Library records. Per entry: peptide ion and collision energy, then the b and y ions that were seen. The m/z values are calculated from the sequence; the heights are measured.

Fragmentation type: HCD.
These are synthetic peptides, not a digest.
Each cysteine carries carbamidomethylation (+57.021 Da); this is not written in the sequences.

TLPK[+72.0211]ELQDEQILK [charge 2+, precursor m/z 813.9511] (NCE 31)
147.113 : 352 "y(1)";
215.139 : 247 "b(2)";
260.197 : 118 "y(2)";
437.237 : 32 "y(7)++";
501.340 : 60 "y(4)";
512.308 : 62 "b(4)";
630.382 : 60 "y(5)";
658.359 : 113 "y(10)++";
706.885 : 999 "y(11)++";
745.409 : 100 "y(6)";
763.427 : 135 "y(12)++";
873.468 : 78 "y(7)";
986.552 : 118 "y(8)";
1115.594 : 289 "y(9)";
1315.710 : 47 "y(10)";
1412.763 : 107 "y(11)"

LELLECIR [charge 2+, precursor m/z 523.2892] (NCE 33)
175.119 : 171 "y(1)";
243.134 : 700 "b(2)";
288.203 : 48 "y(2)";
345.684 : 19 "y(5)++";
356.218 : 110 "b(3)";
402.226 : 11 "y(6)++";
448.234 : 195 "y(3)";
577.276 : 551 "y(4)";
690.360 : 654 "y(5)";
803.444 : 999 "y(6)";
932.487 : 260 "y(7)"

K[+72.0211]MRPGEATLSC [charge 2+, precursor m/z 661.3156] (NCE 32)
332.164 : 10 "b(2)";
379.165 : 24 "y(3)";
386.195 : 4 "b(6)++";
421.713 : 95 "b(7)++";
472.237 : 291 "b(8)++";
480.212 : 84 "y(4)";
488.265 : 196 "b(3)";
528.779 : 25 "b(9)++";
572.295 : 278 "b(10)++";
585.318 : 27 "b(4)";
642.339 : 64 "b(5)";
680.292 : 65 "y(6)";
737.313 : 26 "y(7)";
771.382 : 237 "b(6)";
842.419 : 201 "b(7)";
943.467 : 746 "b(8)";
1056.551 : 999 "b(9)";
1121.508 : 4 "y(10)";
1143.583 : 259 "b(10)"

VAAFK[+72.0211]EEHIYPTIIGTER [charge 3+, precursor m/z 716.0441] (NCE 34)
171.113 : 578 "b(2)";
175.119 : 224 "y(1)";
242.150 : 179 "b(3)";
304.162 : 14 "y(2)";
405.209 : 28 "y(3)";
443.753 : 92 "y(8)++";
462.231 : 300 "y(4)";
492.743 : 50 "b(8)++";
549.285 : 20 "b(9)++";
575.315 : 329 "y(5)";
589.334 : 15 "b(5)";
650.356 : 77 "y(11)++";
688.399 : 145 "y(6)";
779.399 : 41 "y(13)++";
789.446 : 183 "y(7)";
871.462 : 16 "b(15)++";
879.457 : 184 "y(14)++";
886.499 : 999 "y(8)";
952.991 : 176 "y(15)++";
984.479 : 125 "b(8)";
988.510 : 339 "y(16)++";
1024.028 : 263 "y(17)++";
1049.563 : 776 "y(9)";
1097.563 : 116 "b(9)";
1162.647 : 291 "y(10)";
1260.626 : 92 "b(10)";
1299.706 : 153 "y(11)";
1428.748 : 95 "y(12)";
1557.791 : 57 "y(13)"

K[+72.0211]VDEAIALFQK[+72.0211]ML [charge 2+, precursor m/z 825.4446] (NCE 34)
132.102 : 66 "y(1)";
263.142 : 917 "y(2)";
300.192 : 776 "b(2)";
400.213 : 98 "b(7)++";
415.219 : 634 "b(3)";
463.258 : 529 "y(3)";
544.261 : 401 "b(4)";
591.317 : 83 "y(4)";
615.298 : 761 "b(5)";
728.383 : 479 "b(6)";
738.385 : 60 "y(5)";
799.420 : 999 "b(7)";
912.504 : 527 "b(8)";
1059.572 : 209 "b(9)";
1187.631 : 200 "b(10)"

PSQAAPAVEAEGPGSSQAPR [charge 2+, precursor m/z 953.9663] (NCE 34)
175.119 : 60 "y(1)";
185.092 : 47 "b(2)";
272.172 : 53 "y(2)";
313.151 : 275 "b(3)";
343.209 : 30 "y(3)";
384.188 : 332 "b(4)";
455.225 : 144 "b(5)";
471.267 : 15 "y(4)";
552.278 : 13 "b(6)";
558.299 : 35 "y(5)";
623.315 : 31 "b(7)";
645.331 : 15 "y(6)";
702.353 : 12 "y(7)";
726.857 : 32 "y(15)++";
799.406 : 76 "y(8)";
856.427 : 259 "y(9)";
985.470 : 84 "y(10)";
1056.507 : 187 "y(11)";
1185.549 : 216 "y(12)";
1284.618 : 101 "y(13)";
1355.655 : 50 "y(14)";
1436.665 : 27 "b(16)";
1452.708 : 999 "y(15)";
1523.745 : 142 "y(16)";
1594.782 : 60 "y(17)"

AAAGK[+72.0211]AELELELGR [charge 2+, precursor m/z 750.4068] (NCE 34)
143.081 : 165 "b(2)";
175.119 : 212 "y(1)";
214.119 : 78 "b(3)";
232.140 : 110 "y(2)";
271.140 : 54 "b(4)";
345.224 : 159 "y(3)";
471.256 : 109 "b(5)";
474.267 : 105 "y(4)";
542.293 : 17 "b(6)";
587.351 : 163 "y(5)";
716.394 : 183 "y(6)";
829.478 : 321 "y(7)";
958.520 : 526 "y(8)";
1029.557 : 999 "y(9)";
1229.674 : 107 "y(10)";
1286.695 : 196 "y(11)";
1357.732 : 83 "y(12)"

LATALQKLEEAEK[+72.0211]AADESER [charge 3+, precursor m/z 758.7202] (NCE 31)
175.119 : 473 "y(1)";
185.128 : 177 "b(2)";
286.176 : 45 "b(3)";
304.162 : 21 "y(2)";
357.213 : 84 "b(4)";
389.172 : 6 "y(7)++";
391.194 : 66 "y(3)";
470.297 : 22 "b(5)";
489.230 : 83 "y(8)++";
520.236 : 168 "y(4)";
549.314 : 33 "b(10)++";
589.270 : 70 "y(10)++";
635.263 : 97 "y(5)";
706.300 : 454 "y(6)";
726.451 : 56 "b(7)";
749.412 : 31 "b(13)++";
777.337 : 436 "y(7)";
784.930 : 16 "b(14)++";
839.535 : 6 "b(8)";
902.932 : 16 "y(15)++";
942.483 : 36 "b(17)++";
968.578 : 42 "b(9)";
977.453 : 999 "y(8)";
994.992 : 55 "y(17)++";
1081.035 : 6 "y(19)++";
1106.496 : 44 "y(9)";
1168.657 : 41 "b(11)";
1177.533 : 19 "y(10)";
1297.700 : 66 "b(12)";
1306.576 : 14 "y(11)";
1435.618 : 12 "y(12)";
1548.702 : 14 "y(13)"

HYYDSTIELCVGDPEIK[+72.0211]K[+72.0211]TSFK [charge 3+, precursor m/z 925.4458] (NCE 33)
147.113 : 869 "y(1)";
294.181 : 197 "y(2)";
301.130 : 344 "b(2)";
482.261 : 334 "y(4)";
611.340 : 660 "y(9)++";
682.377 : 342 "y(5)";
880.384 : 483 "b(7)";
882.493 : 501 "y(6)";
1009.426 : 664 "b(8)";
1122.510 : 813 "b(9)";
1221.672 : 999 "y(9)";
1393.721 : 393 "y(11)"

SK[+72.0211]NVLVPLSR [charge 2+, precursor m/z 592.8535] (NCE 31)
175.119 : 337 "y(1)";
262.151 : 64 "y(2)";
288.155 : 816 "b(2)";
375.235 : 58 "y(3)";
402.198 : 491 "b(3)";
462.282 : 4 "b(8)++";
472.288 : 999 "y(4)";
501.267 : 348 "b(4)";
571.356 : 596 "y(5)";
614.351 : 121 "b(5)";
684.440 : 808 "y(6)";
713.419 : 7 "b(6)";
783.509 : 344 "y(7)";
897.552 : 989 "y(8)";
1010.588 : 10 "b(9)"

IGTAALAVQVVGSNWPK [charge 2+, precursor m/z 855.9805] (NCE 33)
147.113 : 444 "y(1)";
171.113 : 148 "b(2)";
244.166 : 999 "y(2)";
272.160 : 245 "b(3)";
414.235 : 170 "b(5)";
544.288 : 205 "y(4)";
688.341 : 312 "y(6)";
787.410 : 203 "y(7)";
1184.642 : 227 "y(11)"

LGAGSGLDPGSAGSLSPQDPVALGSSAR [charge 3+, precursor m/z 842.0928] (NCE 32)
171.113 : 146 "b(2)";
175.119 : 336 "y(1)";
242.150 : 132 "b(3)";
246.156 : 22 "y(2)";
295.666 : 12 "y(6)++";
299.171 : 24 "b(4)";
333.188 : 113 "y(3)";
386.203 : 117 "b(5)";
420.220 : 53 "y(4)";
429.246 : 187 "y(9)++";
443.225 : 92 "b(6)";
477.242 : 541 "y(5)";
556.309 : 97 "b(7)";
590.326 : 205 "y(6)";
599.315 : 424 "y(12)++";
642.831 : 16 "y(13)++";
661.363 : 385 "y(7)";
671.336 : 165 "b(8)";
742.889 : 52 "y(15)++";
760.431 : 110 "y(8)";
771.400 : 102 "y(16)++";
806.918 : 39 "y(17)++";
825.410 : 141 "b(10)";
857.484 : 999 "y(9)";
912.442 : 73 "b(11)";
927.471 : 68 "y(20)++";
972.511 : 434 "y(10)";
983.479 : 61 "b(12)";
984.985 : 14 "y(21)++";
1040.501 : 161 "b(13)";
1100.569 : 61 "y(11)";
1127.533 : 116 "b(14)";
1197.622 : 503 "y(12)";
1240.617 : 30 "b(15)";
1284.654 : 131 "y(13)";
1327.649 : 142 "b(16)";
1397.738 : 5 "y(14)";
1612.829 : 23 "y(17)"

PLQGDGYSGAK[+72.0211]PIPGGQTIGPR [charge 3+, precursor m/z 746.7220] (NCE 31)
175.119 : 283 "y(1)";
211.144 : 59 "b(2)";
272.166 : 42 "y(5)++";
272.172 : 42 "y(2)";
329.193 : 57 "y(3)";
339.203 : 72 "b(3)";
441.743 : 421 "y(9)++";
498.285 : 3 "y(10)++";
511.251 : 152 "b(5)";
543.325 : 16 "y(5)";
546.812 : 11 "y(11)++";
568.273 : 13 "b(6)";
573.775 : 12 "b(11)++";
622.301 : 36 "b(12)++";
678.843 : 6 "b(13)++";
727.370 : 27 "b(14)++";
785.426 : 119 "y(8)";
818.368 : 29 "b(8)";
864.457 : 23 "y(17)++";
875.389 : 53 "b(9)";
882.479 : 999 "y(9)";
898.944 : 14 "b(18)++";
946.427 : 129 "b(10)";
950.482 : 4 "y(19)++";
995.563 : 20 "y(10)";
1092.616 : 320 "y(11)";
1146.543 : 155 "b(11)"

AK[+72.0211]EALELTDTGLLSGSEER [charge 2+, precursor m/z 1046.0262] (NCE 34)
175.119 : 435 "y(1)";
272.160 : 926 "b(2)";
304.162 : 210 "y(2)";
401.203 : 999 "b(3)";
472.240 : 389 "b(4)";
520.236 : 78 "y(4)";
577.258 : 244 "y(5)";
585.324 : 119 "b(5)";
664.290 : 388 "y(6)";
714.367 : 117 "b(6)";
777.374 : 316 "y(7)";
947.479 : 308 "y(9)";
1048.527 : 783 "y(10)";
1163.554 : 437 "y(11)";
1264.602 : 736 "y(12)";
1377.686 : 728 "y(13)";
1506.728 : 471 "y(14)";
1619.812 : 160 "y(15)";
1690.849 : 147 "y(16)";
1819.892 : 117 "y(17)"